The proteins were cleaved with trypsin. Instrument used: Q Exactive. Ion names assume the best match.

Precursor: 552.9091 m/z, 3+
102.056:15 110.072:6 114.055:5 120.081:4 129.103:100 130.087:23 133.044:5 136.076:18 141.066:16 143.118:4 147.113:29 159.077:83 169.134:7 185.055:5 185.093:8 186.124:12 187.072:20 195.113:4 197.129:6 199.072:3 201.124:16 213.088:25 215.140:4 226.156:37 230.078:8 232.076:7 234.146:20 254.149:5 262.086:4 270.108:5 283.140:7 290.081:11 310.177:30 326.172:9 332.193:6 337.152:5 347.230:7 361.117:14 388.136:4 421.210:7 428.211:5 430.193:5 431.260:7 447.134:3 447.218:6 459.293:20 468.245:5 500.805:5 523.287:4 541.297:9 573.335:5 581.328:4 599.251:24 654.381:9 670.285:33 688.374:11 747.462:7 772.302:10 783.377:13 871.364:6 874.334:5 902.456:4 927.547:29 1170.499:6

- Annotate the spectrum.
  147.113 y1
310.177 y2
599.251 y4
670.285 y5
783.377 y6
1170.499 y9
187.072 b2
129.103 y1-H2O
130.087 y1-NH3
421.210 y3-H2O
159.077 a2
361.117 internal AC(cam)E
388.136 internal EEE
430.193 internal DGKE
102.056 imm(E)
133.044 imm(C(cam))
136.076 imm(Y)

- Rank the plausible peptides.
  DADGKEEEIAC(cam)EYK - 0.99
Looks chimeric with: VPDLTDDDVDNPKSK (3+, m/z 553.27): b2 197.129, y2 234.146, y4 459.293, y5 573.335, b8 871.364, y8 902.456